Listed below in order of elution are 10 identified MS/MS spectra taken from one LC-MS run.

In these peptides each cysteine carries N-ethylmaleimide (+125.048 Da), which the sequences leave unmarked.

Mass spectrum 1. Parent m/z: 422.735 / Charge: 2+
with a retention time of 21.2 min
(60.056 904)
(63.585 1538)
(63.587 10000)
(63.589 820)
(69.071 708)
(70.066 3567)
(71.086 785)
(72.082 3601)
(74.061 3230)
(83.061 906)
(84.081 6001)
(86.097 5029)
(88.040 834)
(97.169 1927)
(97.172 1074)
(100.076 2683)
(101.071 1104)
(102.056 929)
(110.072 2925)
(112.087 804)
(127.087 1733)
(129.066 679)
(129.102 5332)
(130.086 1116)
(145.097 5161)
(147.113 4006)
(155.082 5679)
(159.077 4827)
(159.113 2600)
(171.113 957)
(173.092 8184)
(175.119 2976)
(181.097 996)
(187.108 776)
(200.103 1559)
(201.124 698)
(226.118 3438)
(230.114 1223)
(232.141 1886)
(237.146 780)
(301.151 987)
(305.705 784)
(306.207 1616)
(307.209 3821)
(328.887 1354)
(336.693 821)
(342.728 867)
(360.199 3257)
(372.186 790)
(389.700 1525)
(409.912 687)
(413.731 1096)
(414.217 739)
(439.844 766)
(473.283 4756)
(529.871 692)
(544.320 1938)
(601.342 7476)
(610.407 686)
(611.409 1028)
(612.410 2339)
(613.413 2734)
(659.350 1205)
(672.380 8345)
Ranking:
  ATAGAIQGR, confident, 99%
Fragment assignments:
- 175.119: y1
- 232.141: y2
- 360.199: y3
- 473.283: y4
- 237.146: y4^2
- 544.320: y5
- 601.342: y6
- 672.380: y7
- 336.693: y7^2
- 173.092: b2
- 301.151: b4
- 372.186: b5
- 155.082: b2-H2O
- 226.118: b3-H2O
- 145.097: a2
- 413.731: parent-H2O^2
- 129.066: int(AG)
- 200.103: int(AGA)
- 230.114: int(TAG)
- 74.061: imm. T
- 86.097: imm. L/I
- 101.071: imm. Q
- 112.087: imm. R-NH3

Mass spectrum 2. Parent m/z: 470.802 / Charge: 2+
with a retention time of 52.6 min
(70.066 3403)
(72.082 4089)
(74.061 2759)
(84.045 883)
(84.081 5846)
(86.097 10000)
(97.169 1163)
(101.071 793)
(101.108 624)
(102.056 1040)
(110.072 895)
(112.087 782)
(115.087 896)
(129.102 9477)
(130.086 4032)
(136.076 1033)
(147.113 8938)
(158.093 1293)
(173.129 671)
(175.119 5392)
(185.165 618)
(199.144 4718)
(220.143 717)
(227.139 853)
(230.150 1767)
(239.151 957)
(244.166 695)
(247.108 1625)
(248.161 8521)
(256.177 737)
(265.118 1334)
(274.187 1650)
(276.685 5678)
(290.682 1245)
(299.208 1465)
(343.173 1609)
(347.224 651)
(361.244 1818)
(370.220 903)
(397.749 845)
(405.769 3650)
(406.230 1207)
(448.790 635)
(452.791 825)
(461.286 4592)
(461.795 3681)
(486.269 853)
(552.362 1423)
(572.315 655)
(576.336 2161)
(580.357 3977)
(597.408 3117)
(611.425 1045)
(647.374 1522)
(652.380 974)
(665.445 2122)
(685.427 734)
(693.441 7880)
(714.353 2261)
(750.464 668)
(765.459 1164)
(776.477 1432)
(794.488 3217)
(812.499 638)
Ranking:
  VRNPILTK, confident, 98%
Fragment assignments:
- 147.113: y1
- 248.161: y2
- 361.244: y3
- 685.427: y6
- 256.177: b2
- 370.220: b3
- 580.357: b5
- 290.682: b5^2
- 693.441: b6
- 347.224: b6^2
- 794.488: b7
- 397.749: b7^2
- 129.102: y1-H2O
- 130.086: y1-NH3
- 230.150: y2-H2O
- 239.151: b2-NH3
- 776.477: b7-H2O
- 552.362: a5
- 665.445: a6
- 461.795: parent-H2O^2
- 70.066: imm. P
- 72.082: imm. V
- 74.061: imm. T
- 84.081: imm. K-NH3
- 86.097: imm. L/I
- 101.108: imm. K
- 112.087: imm. R-NH3

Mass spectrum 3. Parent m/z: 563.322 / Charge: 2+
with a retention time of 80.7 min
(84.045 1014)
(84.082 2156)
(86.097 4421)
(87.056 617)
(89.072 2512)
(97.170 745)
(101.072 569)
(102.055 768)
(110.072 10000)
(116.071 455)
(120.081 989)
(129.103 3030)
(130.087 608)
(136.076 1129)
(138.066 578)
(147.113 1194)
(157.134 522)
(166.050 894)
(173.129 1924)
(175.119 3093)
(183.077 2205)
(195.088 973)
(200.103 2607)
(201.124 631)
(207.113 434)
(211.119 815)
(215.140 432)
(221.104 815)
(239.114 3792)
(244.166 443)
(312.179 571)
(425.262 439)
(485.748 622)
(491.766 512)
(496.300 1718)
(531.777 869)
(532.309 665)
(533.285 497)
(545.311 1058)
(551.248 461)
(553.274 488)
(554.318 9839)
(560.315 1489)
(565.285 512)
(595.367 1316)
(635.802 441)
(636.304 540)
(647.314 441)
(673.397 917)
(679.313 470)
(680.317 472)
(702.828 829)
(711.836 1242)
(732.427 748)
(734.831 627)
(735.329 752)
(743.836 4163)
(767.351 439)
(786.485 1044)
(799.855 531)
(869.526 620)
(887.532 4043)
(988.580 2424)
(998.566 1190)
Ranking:
  HTTLLGQSLR, confident, 99%
Fragment assignments:
- 175.119: y1
- 560.315: y5
- 673.397: y6
- 786.485: y7
- 887.532: y8
- 988.580: y9
- 239.114: b2
- 312.179: b6^2
- 869.526: y8-H2O
- 221.104: b2-H2O
- 211.119: a2
- 554.318: parent-H2O^2
- 173.129: int(SL-CO)
- 201.124: int(SL)
- 215.140: int(TL)
- 84.045: imm. Q-NH3
- 86.097: imm. L/I
- 101.072: imm. Q
- 110.072: imm. H

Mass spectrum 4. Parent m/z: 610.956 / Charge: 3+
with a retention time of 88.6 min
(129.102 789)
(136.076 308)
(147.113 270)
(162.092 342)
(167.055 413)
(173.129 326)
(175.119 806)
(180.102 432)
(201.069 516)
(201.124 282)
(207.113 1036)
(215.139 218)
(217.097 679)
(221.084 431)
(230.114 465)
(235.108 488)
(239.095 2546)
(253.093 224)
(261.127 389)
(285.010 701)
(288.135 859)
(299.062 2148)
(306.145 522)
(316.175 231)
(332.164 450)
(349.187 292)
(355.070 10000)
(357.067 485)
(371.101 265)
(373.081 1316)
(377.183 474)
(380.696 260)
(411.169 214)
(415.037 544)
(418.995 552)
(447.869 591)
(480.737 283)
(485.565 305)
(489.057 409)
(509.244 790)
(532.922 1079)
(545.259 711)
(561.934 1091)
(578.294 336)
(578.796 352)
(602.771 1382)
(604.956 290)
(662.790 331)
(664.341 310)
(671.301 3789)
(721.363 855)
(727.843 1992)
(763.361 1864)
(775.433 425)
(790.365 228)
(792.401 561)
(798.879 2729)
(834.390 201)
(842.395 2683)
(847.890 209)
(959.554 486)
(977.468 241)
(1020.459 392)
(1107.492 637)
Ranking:
  FSAAIHDEAEENWRR, confident, 99%
Fragment assignments:
- 175.119: y1
- 316.175: y4^2
- 380.696: y5^2
- 480.737: y7^2
- 545.259: y8^2
- 602.771: y9^2
- 671.301: y10^2
- 727.843: y11^2
- 763.361: y12^2
- 509.244: y12^3
- 798.879: y13^2
- 532.922: y13^3
- 842.395: y14^2
- 561.934: y14^3
- 235.108: b2
- 306.145: b3
- 377.183: b4
- 662.790: y10-NH3^2
- 790.365: y13-NH3^2
- 217.097: b2-H2O
- 288.135: b3-H2O
- 207.113: a2
- 349.187: a4
- 604.956: parent-H2O^3
- 230.114: int(SAA)

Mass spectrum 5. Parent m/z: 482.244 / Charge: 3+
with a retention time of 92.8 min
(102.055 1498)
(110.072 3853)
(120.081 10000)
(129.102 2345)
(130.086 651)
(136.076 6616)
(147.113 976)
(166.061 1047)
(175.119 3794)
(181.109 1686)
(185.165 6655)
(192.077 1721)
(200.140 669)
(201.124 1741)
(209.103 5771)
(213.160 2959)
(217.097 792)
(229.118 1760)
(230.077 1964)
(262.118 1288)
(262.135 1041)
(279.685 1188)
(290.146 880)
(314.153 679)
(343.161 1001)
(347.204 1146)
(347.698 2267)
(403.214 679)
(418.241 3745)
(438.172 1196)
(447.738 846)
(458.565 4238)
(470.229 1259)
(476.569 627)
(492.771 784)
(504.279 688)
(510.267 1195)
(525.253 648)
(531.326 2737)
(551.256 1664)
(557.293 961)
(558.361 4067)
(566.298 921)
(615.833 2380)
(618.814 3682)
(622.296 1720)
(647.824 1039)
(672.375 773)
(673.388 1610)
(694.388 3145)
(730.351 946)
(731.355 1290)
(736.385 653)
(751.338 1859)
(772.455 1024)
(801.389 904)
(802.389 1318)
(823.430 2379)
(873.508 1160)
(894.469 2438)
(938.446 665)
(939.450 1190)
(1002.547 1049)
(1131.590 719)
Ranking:
  AHNDIAEYLKDR, confident, 99%
Fragment assignments:
- 175.119: y1
- 290.146: y2
- 418.241: y3
- 531.326: y4
- 694.388: y5
- 347.698: y5^2
- 823.430: y6
- 894.469: y7
- 447.738: y7^2
- 504.279: y8^2
- 618.814: y10^2
- 458.565: y11^3
- 209.103: b2
- 438.172: b4
- 551.256: b5
- 622.296: b6
- 751.338: b7
- 403.214: y6-H2O^2
- 181.109: a2
- 476.569: parent-NH3^3
- 201.124: int(DI-CO)
- 229.118: int(DI)
- 230.077: int(ND)
- 343.161: int(NDI)
- 102.055: imm. E
- 110.072: imm. H
- 136.076: imm. Y
Likely also present: VLVEETVDPSKVK, 3+, precursor 481.61. Ions: y1 147.113, b2 213.160, y5 558.361, y6 673.388, y7 772.455, y8 873.508, y9 1002.547, y10 1131.590

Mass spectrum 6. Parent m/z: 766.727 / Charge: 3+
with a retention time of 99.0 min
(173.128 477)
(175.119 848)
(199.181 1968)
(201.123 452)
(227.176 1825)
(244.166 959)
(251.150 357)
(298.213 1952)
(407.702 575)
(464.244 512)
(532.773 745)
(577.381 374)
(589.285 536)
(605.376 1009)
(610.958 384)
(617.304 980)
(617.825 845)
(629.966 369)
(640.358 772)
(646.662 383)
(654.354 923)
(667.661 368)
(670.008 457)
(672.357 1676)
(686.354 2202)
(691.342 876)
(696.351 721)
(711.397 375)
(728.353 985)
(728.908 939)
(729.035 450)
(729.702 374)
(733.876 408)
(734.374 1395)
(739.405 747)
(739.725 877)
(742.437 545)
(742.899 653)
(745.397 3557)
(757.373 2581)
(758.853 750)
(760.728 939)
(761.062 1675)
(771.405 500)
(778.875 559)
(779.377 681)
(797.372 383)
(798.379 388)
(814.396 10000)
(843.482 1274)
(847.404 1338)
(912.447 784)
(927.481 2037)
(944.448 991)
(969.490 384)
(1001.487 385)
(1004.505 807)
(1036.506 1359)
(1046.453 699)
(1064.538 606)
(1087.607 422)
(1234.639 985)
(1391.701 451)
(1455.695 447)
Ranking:
  LLALGHHTPFM[Oxidation]HIGPAHNYR, confident, 99%
Fragment assignments:
- 175.119: y1
- 589.285: y4
- 757.373: y6
- 814.396: y7
- 407.702: y7^2
- 927.481: y8
- 464.244: y8^2
- 1064.538: y9
- 532.773: y9^2
- 1455.695: y12
- 728.353: y12^2
- 778.875: y13^2
- 847.404: y14^2
- 944.448: y16^2
- 667.661: y17^3
- 1036.506: y18^2
- 691.342: y18^3
- 729.035: y19^3
- 227.176: b2
- 298.213: b3
- 605.376: b6
- 742.437: b7
- 843.482: b8
- 1087.607: b10
- 1234.639: b11
- 617.825: b11^2
- 686.354: b12^2
- 742.899: b13^2
- 771.405: b14^2
- 797.372: y7-NH3
- 1391.701: y12-CH4SO
- 696.351: y12-CH4SO^2
- 912.447: y16-CH4SO^2
- 1004.505: y18-CH4SO^2
- 199.181: a2
- 577.381: a6
- 745.397: parent-CH4SO^3
- 760.728: parent-H2O^3
- 251.150: int(HI)
- 761.062: parent-H2O^3 iso1
- 779.377: y13^2 iso1
- 798.379: y7-NH3 iso1

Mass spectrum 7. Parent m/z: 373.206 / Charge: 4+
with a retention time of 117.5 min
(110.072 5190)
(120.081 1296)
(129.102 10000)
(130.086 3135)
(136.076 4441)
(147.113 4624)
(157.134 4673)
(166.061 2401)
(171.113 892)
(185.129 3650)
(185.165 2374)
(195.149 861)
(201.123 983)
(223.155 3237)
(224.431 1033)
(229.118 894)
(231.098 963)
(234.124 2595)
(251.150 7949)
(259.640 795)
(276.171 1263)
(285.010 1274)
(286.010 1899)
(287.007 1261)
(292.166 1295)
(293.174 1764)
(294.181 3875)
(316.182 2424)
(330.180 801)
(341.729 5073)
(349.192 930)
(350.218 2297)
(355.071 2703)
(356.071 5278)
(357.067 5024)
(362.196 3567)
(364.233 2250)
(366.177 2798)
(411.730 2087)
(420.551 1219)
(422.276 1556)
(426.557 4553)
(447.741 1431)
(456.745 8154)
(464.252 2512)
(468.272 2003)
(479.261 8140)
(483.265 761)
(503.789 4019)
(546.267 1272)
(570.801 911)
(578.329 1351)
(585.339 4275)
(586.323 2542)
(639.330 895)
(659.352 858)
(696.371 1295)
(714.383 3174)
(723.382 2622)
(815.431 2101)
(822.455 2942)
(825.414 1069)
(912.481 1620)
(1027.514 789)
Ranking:
  VLHIDPTEYKFK, confident, 99%
Fragment assignments:
- 147.113: y1
- 294.181: y2
- 422.276: y3
- 585.339: y4
- 293.174: y4^2
- 714.383: y5
- 815.431: y6
- 912.481: y7
- 456.745: y7^2
- 1027.514: y8
- 570.801: y9^2
- 639.330: y10^2
- 426.557: y10^3
- 464.252: y11^3
- 350.218: b3
- 578.329: b5
- 129.102: y1-H2O
- 130.086: y1-NH3
- 276.171: y2-H2O
- 696.371: y5-H2O
- 447.741: y7-H2O^2
- 195.149: b2-H2O
- 185.165: a2
- 364.233: int(LHI)
- 366.177: int(HID)
- 479.261: int(LHID)
- 110.072: imm. H
- 120.081: imm. F
- 136.076: imm. Y

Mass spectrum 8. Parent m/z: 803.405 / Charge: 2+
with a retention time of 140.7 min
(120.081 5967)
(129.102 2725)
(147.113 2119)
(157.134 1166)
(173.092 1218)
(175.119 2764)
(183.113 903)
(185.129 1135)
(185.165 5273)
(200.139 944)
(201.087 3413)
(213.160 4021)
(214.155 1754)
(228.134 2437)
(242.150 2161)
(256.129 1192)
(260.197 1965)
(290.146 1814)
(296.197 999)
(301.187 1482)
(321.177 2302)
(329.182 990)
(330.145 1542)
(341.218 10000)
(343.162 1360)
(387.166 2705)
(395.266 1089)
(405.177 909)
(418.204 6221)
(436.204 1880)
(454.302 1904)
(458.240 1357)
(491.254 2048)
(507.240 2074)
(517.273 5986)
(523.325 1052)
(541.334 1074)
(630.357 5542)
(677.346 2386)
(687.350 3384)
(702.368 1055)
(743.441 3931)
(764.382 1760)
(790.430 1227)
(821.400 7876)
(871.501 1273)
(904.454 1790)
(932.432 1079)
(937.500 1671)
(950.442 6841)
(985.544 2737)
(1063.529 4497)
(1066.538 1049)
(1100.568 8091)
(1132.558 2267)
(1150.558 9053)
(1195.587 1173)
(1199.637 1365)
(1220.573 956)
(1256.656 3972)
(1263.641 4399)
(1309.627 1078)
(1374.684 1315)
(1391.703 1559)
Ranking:
  SSVSIDIHSASFDLK, probable, 90%
Fragment assignments:
- 147.113: y1
- 260.197: y2
- 904.454: y8
- 1132.558: y10
- 702.368: b7
- 129.102: y1-H2O
- 256.129: b3-H2O
- 343.162: b4-H2O
- 120.081: imm. F
Likely also present: LVQLSLEGSGLADSSK, 2+, precursor 802.43. Ions: b2 213.160, y3 321.177, b3 341.218, y4 436.204, b4 454.302, y5 507.240, b5 541.334, y7 677.346, y8 764.382, y9 821.400, y10 950.442, y11 1063.529, y12 1150.558, y13 1263.641, y14 1391.703

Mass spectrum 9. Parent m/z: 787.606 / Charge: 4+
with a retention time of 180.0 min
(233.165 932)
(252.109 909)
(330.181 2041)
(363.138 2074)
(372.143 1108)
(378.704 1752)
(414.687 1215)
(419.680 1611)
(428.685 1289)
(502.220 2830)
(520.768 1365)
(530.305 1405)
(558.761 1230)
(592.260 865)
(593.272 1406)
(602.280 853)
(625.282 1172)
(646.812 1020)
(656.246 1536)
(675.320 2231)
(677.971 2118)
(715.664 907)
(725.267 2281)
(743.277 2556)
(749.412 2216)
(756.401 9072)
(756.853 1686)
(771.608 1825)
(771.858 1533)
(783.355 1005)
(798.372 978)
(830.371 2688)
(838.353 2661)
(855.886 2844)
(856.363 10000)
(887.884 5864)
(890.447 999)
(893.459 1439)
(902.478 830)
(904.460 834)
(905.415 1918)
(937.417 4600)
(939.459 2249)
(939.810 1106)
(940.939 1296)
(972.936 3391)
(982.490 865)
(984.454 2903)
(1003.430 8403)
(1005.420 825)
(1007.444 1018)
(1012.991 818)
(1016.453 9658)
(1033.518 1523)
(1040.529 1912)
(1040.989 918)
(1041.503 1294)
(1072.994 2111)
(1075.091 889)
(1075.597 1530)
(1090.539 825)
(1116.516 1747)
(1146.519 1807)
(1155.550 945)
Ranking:
  HNQM[Oxidation]ESIFLSAVDM[Oxidation]YGHDFHPENLQR, confident, 99%
Fragment assignments:
- 530.305: y4
- 330.181: y5^2
- 756.401: y6
- 378.704: y6^2
- 893.459: y7
- 1040.529: y8
- 520.768: y8^2
- 1155.550: y9
- 646.812: y10^2
- 675.320: y11^2
- 756.853: y12^2
- 830.371: y13^2
- 887.884: y14^2
- 592.260: y14^3
- 937.417: y15^2
- 625.282: y15^3
- 972.936: y16^2
- 1016.453: y17^2
- 677.971: y17^3
- 1072.994: y18^2
- 715.664: y18^3
- 1146.519: y19^2
- 252.109: b2
- 656.246: b5
- 743.277: b6
- 372.143: b6^2
- 856.363: b7
- 428.685: b7^2
- 1003.430: b8
- 502.220: b8^2
- 1116.516: b9
- 558.761: b9^2
- 602.280: b10^2
- 798.372: y13-CH4SO^2
- 855.886: y14-CH4SO^2
- 905.415: y15-CH4SO^2
- 940.939: y16-CH4SO^2
- 984.454: y17-CH4SO^2
- 1007.444: y17-H2O^2
- 363.138: b3-NH3
- 725.267: b6-H2O
- 838.353: b7-H2O
- 419.680: b7-H2O^2
- 593.272: b10-H2O^2
- 771.608: parent-CH4SO^4
- 783.355: parent-NH3^4
- 771.858: parent-CH4SO^4 iso1

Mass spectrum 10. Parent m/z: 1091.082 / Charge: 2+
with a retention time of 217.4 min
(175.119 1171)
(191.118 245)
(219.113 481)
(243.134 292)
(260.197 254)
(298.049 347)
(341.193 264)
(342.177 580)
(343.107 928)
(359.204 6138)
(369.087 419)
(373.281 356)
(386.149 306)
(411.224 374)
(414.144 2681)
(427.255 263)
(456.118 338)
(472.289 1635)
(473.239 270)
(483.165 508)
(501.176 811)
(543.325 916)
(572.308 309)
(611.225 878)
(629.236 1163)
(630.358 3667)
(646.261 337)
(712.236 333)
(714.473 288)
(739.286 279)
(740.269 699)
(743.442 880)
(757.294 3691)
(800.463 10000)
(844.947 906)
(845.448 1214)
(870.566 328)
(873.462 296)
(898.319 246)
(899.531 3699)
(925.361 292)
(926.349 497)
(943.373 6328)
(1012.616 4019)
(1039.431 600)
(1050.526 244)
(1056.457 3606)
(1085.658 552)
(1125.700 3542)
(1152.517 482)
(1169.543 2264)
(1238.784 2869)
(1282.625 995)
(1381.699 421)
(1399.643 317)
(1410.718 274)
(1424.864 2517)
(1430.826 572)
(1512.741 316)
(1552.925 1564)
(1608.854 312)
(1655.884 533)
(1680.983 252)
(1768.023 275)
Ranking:
  CNASQQWLLLVGISALPSR, confident, 99%
Fragment assignments:
- 175.119: y1
- 359.204: y3
- 472.289: y4
- 543.325: y5
- 630.358: y6
- 743.442: y7
- 800.463: y8
- 899.531: y9
- 1012.616: y10
- 1125.700: y11
- 1238.784: y12
- 1424.864: y13
- 1552.925: y14
- 1680.983: y15
- 1768.023: y16
- 343.107: b2
- 414.144: b3
- 501.176: b4
- 629.236: b5
- 757.294: b6
- 943.373: b7
- 1056.457: b8
- 1169.543: b9
- 1282.625: b10
- 1381.699: b11
- 341.193: y3-H2O
- 342.177: y3-NH3
- 483.165: b4-H2O
- 611.225: b5-H2O
- 739.286: b6-H2O
- 740.269: b6-NH3
- 925.361: b7-H2O
- 926.349: b7-NH3
- 1039.431: b8-NH3
- 1152.517: b9-NH3
- 386.149: a3

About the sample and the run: The sample derives from Drosophila melanogaster. Recorded for this sample: strain: S2R+; material: cells; genotype: control knockdown (lacZ dsRNA). Proteolysis: trypsin. Run on Q Exactive Plus, fragmented with HCD.